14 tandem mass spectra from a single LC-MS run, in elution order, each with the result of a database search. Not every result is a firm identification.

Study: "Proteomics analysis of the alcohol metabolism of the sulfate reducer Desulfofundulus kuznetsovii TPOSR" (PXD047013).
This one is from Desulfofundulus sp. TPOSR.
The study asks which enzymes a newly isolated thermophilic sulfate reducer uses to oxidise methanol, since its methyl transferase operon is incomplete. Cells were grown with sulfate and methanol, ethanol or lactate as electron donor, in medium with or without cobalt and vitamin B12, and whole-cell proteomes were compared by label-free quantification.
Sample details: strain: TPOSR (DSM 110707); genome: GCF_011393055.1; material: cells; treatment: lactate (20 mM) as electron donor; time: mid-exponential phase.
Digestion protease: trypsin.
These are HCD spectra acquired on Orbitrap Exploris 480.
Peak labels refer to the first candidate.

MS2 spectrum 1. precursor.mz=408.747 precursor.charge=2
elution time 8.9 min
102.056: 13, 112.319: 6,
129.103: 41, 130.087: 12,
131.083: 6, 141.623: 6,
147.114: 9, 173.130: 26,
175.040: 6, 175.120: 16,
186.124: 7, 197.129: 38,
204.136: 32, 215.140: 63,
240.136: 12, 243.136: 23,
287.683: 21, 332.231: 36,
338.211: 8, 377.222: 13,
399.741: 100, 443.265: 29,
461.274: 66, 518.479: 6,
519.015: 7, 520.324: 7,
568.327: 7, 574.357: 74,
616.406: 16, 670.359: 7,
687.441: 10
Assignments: 399.74 = precursor-18^2 | 574.36 = y5 | 461.27 = y4 | 215.14 = a2 | 129.10 = y1-18 | 332.23 = y3 | 204.14 = y2 | 443.27 = y4-18 | 243.14 = b2 | 287.68 = y5^2 | 102.06 = a1 | 130.09 = y1-17 | 687.44 = y6 | 147.11 = y1 | 338.21 = b3-18 | 186.12 = y2-18
Ranked matches:
1. ELIEKGK - probable
Bonds covered: 6 of 6

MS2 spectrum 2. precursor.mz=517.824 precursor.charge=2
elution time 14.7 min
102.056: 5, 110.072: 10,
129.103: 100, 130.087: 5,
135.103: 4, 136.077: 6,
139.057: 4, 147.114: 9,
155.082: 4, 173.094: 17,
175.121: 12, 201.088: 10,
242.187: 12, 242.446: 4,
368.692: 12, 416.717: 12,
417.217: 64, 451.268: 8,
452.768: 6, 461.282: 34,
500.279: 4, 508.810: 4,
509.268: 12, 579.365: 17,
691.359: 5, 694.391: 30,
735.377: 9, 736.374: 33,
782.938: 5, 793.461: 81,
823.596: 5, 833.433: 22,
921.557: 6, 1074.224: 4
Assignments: 793.46 = y6 | 461.28 = y7^2 | 694.39 = y5 | 579.37 = y4 | 175.12 = y1 | 242.19 = b2 | 451.27 = y3 | 921.56 = y7 | 452.77 = y7-17^2 | 136.08 = imm(Y)
Ranked matches:
1. IKVDKLYR - probable
Bonds covered: 6 of 7

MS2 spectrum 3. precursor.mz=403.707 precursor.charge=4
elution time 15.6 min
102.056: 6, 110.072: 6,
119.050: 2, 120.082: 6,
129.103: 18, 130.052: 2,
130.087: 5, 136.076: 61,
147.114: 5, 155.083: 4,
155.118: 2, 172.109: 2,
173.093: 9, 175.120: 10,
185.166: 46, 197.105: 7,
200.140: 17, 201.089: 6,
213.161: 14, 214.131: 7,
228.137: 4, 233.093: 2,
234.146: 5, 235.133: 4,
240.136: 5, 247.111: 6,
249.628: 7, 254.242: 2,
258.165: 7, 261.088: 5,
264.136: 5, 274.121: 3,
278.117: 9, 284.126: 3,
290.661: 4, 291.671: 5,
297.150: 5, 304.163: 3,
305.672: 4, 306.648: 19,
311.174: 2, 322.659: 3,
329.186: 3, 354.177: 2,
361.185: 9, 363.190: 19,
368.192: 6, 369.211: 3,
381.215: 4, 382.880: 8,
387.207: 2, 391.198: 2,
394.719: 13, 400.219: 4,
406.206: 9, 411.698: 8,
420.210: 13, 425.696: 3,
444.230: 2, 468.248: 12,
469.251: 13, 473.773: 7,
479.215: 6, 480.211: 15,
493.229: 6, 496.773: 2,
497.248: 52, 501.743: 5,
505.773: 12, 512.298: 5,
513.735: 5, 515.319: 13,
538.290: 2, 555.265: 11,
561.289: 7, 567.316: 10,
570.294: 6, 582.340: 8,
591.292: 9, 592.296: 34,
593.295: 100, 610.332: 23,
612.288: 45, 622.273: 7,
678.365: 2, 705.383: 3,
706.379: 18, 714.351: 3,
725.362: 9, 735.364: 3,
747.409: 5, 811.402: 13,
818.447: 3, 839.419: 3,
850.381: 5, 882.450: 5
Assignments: 593.30 = b6-17 | 136.08 = imm(Y) | 612.29 = y6 | 306.65 = y6^2 | 363.19 = y7^2 | 200.14 = a2 | 420.21 = y8^2 | 555.27 = y5 | 175.12 = y1 | 361.19 = y3 | 278.12 = int(YN) | 411.70 = y8-17^2 | 249.63 = y4^2 | 110.07 = imm(H) | 102.06 = imm(E) | 493.23 = y9-17^2 | 501.74 = y9^2 | 297.15 = b6-17^2 | 155.08 = int(PG) | 228.14 = b2 | 839.42 = y8 | 322.66 = y12^4 | 284.13 = int(PGE) | 304.16 = y2 | 391.20 = int(YNI)
Ranked matches:
1. GK(+42.01)PGEVYNIGGHGER - favoured
2. (+42.01)-GKPGEVYNIGGHGER - outside chance
Positional isomers that this scan does not fully resolve.
Looks chimeric with: AEKAPM(+15.99)VSFSK, 3+, precursor 404.21. Ions: 147.11 = y1 | 201.09 = b2 | 234.15 = y2 | 329.19 = b3 | 381.22 = y3 | 400.22 = b4 | 468.25 = y4 | 567.32 = y5 | 714.35 = y6 | 811.40 = y7

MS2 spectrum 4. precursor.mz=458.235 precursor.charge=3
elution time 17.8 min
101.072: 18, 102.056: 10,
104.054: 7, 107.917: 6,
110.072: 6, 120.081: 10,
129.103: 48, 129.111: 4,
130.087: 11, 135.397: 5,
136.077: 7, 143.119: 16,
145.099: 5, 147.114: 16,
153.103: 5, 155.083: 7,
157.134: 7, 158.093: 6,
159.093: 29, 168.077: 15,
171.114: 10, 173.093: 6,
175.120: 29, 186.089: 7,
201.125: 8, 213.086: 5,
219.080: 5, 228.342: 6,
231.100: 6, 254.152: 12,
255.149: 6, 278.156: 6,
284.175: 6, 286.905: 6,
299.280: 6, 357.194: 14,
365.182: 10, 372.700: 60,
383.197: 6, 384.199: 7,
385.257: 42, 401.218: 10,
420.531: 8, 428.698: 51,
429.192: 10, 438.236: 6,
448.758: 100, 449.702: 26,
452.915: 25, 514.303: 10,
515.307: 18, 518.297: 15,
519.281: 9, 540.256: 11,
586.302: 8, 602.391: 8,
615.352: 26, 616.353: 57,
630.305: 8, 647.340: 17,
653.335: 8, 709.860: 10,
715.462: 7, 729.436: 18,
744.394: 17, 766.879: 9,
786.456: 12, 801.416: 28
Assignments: none made
Ranked matches: unknown

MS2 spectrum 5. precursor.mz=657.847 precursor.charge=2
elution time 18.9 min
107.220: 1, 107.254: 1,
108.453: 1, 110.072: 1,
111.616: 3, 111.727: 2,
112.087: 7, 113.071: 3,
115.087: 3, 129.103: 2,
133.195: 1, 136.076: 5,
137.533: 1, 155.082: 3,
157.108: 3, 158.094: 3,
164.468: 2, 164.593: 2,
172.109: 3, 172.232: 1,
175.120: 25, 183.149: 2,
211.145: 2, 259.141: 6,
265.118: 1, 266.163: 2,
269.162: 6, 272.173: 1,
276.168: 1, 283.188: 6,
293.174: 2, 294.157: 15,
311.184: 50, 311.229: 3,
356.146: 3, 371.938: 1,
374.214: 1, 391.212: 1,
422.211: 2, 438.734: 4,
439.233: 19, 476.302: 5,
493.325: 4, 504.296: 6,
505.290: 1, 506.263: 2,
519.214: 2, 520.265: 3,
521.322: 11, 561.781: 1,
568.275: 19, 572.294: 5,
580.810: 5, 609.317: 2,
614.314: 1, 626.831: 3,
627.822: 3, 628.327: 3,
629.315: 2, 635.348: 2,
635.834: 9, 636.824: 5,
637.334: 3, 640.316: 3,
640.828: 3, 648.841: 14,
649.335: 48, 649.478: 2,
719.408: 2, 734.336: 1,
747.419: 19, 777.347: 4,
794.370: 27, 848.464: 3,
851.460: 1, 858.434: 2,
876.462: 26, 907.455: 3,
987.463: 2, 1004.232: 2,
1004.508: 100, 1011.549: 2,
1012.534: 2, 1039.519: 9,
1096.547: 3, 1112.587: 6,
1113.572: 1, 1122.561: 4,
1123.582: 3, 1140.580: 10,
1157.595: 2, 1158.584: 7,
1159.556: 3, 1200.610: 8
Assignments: none made
Ranked matches: unidentified

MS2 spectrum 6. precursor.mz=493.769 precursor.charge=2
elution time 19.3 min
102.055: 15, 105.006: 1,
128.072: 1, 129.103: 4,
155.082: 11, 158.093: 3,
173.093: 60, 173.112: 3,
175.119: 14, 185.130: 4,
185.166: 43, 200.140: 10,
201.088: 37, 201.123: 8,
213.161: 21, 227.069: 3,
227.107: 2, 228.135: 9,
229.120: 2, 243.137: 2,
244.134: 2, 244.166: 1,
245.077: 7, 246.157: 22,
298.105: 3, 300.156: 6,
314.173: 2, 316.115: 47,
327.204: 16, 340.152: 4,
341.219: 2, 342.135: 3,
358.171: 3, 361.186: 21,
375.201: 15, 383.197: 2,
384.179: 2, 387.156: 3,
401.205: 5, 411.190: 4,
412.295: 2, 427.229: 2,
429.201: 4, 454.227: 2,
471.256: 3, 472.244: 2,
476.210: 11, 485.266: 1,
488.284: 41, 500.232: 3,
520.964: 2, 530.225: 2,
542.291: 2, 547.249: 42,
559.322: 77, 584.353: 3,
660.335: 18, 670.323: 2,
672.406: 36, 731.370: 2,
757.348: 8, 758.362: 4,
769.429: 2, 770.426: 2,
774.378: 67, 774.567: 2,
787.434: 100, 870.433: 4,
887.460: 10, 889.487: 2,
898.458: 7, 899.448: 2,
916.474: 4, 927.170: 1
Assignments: 559.32 = y5 | 173.09 = a2 | 488.28 = y4 | 201.09 = b2 | 672.41 = y6 | 246.16 = y2 | 375.20 = y3 | 102.06 = imm(E) | 175.12 = y1 | 898.46 = y8-17 | 411.19 = b4-17 | 358.17 = y3-17 | 471.26 = y4-17 | 298.11 = b3-17 | 158.09 = y1-17 | 314.17 = int(ALE) | 542.29 = y5-17 | 769.43 = y7-17
Ranked matches:
1. AENLALEAR - secure
Bonds covered: 7 of 8

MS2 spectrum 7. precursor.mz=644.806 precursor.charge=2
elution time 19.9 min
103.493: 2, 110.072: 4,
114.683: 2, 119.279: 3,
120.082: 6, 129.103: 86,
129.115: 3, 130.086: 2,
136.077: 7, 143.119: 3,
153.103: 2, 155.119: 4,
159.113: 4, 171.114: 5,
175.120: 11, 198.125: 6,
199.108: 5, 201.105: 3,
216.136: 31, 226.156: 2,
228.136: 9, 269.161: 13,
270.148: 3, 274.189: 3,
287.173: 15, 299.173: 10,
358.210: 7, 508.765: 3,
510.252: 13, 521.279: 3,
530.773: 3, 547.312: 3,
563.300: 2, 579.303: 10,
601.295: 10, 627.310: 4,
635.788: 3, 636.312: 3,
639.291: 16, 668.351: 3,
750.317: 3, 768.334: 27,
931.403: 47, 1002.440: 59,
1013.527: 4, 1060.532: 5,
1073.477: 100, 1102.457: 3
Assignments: none made
Ranked matches: none found

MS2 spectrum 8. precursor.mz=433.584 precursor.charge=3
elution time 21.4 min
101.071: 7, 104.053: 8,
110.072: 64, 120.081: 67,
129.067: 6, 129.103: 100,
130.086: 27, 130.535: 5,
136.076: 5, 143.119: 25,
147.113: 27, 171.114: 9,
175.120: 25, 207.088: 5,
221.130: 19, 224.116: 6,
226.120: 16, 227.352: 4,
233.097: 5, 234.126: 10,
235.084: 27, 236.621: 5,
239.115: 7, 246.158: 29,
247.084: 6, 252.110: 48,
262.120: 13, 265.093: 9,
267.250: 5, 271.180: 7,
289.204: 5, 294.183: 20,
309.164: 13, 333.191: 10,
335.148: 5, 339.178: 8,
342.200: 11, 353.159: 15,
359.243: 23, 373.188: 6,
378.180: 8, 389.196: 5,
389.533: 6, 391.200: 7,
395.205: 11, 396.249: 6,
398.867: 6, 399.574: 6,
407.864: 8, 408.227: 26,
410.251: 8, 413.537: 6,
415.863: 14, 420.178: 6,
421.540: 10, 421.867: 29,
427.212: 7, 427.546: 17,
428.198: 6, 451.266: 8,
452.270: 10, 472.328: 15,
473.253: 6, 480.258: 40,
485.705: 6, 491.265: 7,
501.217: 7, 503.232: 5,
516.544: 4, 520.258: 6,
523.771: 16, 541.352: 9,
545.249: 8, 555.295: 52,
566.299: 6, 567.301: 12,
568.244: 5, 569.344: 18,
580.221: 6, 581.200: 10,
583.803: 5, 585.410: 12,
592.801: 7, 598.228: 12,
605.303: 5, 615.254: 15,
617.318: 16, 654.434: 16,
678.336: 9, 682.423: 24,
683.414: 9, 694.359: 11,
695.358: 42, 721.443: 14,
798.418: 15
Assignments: 120.08 = imm(F) | 110.07 = imm(H) | 480.26 = y4 | 175.12 = y1 | 682.42 = b6 | 569.34 = b5 | 617.32 = y5 | 654.43 = a6 | 309.16 = y5^2 | 333.19 = y3 | 541.35 = a5 | 410.25 = b7^2
Ranked matches:
1. LREGLIHFASR - uncertain

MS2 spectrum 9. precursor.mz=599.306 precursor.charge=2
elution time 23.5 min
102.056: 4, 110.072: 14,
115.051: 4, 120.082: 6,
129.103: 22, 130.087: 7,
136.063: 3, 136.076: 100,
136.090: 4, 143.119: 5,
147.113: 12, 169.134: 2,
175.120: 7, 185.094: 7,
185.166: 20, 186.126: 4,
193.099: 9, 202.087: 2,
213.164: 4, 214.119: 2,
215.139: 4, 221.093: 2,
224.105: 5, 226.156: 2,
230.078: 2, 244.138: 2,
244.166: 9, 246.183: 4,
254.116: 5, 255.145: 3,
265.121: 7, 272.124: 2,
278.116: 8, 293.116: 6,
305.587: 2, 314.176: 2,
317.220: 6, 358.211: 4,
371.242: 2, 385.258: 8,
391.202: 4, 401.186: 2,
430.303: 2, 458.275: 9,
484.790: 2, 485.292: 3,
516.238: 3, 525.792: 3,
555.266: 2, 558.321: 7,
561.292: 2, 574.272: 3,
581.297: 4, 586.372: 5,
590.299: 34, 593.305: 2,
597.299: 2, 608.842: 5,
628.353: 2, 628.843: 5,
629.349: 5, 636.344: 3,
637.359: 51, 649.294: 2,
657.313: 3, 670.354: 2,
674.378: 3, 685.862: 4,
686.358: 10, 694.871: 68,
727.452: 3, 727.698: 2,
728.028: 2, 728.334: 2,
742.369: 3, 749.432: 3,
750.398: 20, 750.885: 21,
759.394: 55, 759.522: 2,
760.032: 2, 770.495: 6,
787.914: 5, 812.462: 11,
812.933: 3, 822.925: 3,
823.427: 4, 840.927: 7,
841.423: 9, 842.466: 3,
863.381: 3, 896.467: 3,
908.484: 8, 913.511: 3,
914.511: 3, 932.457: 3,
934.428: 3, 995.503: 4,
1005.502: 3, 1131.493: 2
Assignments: none made
Ranked matches: not identified

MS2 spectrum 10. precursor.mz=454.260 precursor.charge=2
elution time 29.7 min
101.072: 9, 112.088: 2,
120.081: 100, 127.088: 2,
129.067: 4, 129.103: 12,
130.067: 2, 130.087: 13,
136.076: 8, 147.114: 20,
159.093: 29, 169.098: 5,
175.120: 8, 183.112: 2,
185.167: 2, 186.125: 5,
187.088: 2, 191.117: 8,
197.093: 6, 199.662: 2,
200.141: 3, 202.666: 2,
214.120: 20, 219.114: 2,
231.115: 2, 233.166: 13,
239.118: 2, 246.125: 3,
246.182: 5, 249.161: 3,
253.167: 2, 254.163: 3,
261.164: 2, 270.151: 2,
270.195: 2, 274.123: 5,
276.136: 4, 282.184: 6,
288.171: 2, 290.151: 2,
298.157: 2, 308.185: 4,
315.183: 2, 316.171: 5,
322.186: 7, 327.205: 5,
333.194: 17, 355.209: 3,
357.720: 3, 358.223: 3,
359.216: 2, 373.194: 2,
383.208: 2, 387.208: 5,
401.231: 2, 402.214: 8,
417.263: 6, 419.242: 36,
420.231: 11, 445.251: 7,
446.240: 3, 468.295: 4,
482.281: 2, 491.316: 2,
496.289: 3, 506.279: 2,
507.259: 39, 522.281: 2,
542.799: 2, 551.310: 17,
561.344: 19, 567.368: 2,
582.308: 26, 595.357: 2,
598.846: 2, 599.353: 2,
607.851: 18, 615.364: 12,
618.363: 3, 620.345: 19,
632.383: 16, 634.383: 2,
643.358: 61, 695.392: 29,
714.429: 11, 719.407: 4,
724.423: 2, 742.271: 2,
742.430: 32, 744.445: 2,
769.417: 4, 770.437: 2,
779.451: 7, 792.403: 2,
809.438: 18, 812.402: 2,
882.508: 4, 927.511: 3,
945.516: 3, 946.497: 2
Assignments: 120.08 = imm(F) | 147.11 = y1 | 561.34 = y5 | 632.38 = y6 | 130.09 = y1-17 | 129.10 = y1-18 | 101.07 = a2 | 445.25 = precursor-18^2 | 779.45 = y7 | 246.18 = y2 | 274.12 = int(AAM) | 387.21 = int(AAML) | 316.17 = int(AML) | 129.07 = b2 | 276.14 = b3 | 308.19 = y6-17^2 | 290.15 = int(AFA)
Ranked matches:
1. GAFAAMLVK - uncertain

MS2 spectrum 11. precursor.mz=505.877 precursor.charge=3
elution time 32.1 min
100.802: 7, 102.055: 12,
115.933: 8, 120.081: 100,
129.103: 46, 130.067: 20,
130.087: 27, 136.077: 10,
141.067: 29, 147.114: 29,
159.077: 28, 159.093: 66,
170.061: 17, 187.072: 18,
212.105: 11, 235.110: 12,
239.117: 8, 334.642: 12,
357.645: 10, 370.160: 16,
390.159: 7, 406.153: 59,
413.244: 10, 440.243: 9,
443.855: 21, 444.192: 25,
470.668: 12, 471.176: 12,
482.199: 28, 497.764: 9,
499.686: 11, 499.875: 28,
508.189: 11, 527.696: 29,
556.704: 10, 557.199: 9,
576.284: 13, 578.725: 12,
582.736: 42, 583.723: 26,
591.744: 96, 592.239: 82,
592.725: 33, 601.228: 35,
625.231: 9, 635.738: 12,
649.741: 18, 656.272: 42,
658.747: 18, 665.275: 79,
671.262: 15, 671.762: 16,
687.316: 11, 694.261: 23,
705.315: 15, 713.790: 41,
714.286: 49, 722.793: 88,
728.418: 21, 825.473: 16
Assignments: none made
Ranked matches: unknown

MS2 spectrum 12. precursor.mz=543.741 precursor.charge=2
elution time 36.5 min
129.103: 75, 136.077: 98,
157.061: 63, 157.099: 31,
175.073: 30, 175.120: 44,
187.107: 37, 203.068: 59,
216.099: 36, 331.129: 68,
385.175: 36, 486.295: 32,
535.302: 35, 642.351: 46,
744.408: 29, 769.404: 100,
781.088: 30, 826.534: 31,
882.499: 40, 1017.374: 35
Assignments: none made
Ranked matches: no reliable match

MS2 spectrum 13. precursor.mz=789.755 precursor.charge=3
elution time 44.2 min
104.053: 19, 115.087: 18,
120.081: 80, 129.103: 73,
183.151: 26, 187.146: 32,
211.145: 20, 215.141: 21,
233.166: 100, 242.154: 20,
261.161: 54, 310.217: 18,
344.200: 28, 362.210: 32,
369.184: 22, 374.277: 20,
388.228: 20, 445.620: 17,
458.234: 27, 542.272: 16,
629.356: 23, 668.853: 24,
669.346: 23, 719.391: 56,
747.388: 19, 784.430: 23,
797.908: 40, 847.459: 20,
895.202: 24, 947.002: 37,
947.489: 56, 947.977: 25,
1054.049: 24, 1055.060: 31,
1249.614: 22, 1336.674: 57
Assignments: none made
Ranked matches: no reliable match

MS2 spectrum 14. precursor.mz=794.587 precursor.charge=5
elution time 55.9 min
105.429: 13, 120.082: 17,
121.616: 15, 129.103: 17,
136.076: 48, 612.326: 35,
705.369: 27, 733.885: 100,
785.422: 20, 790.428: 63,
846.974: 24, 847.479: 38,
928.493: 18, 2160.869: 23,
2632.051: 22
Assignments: 733.89 = y14^2 | 790.43 = y15^2 | 136.08 = imm(Y) | 847.48 = y16^2+i | 612.33 = y11^2 | 705.37 = y13^2 | 846.97 = y16^2 | 928.49 = y17^2
Ranked matches:
1. DAMNEAMRDWVTNVDTTYYLIGSVAGPHPYPVMVR - uncertain